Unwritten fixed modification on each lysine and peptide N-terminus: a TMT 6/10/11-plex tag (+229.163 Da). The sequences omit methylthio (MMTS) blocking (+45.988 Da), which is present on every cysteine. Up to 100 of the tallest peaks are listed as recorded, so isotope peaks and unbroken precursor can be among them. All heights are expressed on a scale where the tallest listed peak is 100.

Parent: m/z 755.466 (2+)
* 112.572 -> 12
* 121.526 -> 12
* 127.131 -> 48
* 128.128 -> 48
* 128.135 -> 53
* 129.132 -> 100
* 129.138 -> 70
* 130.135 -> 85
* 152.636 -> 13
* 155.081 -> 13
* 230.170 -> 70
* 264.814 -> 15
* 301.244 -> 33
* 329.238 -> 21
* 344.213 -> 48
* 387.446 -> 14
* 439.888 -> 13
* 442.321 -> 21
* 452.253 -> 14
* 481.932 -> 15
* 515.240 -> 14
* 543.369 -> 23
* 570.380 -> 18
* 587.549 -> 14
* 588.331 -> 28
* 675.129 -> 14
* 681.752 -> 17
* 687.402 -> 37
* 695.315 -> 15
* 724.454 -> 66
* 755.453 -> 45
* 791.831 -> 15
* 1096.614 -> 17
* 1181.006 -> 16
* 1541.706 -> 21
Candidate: NPFVVPGPPK
Estimated confidence: high
Mods: only the fixed ones
Ion assignments: 127.131 -> reporter | 128.128 -> reporter | 128.135 -> reporter | 129.132 -> reporter | 129.138 -> reporter | 130.135 -> reporter | 230.170 -> tag ion | 344.213 -> b1 | 570.380 -> y3 | 588.331 -> b3 | 687.402 -> b4 | 724.454 -> y5

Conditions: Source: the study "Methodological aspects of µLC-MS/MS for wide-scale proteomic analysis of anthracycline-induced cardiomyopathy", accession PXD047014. The origin of the sample is Oryctolagus cuniculus. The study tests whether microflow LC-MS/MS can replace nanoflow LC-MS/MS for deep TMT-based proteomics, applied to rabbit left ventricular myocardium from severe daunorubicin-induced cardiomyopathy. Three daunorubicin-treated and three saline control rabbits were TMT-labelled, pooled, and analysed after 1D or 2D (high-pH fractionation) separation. Sample conditions: strain: New Zealand White; material: left ventricular myocardium; tmt channels: daunorubicin-treated and saline control, 3 animals each. The proteins were cleaved with trypsin. Mass spectrometer Q Exactive, fragmentation HCD.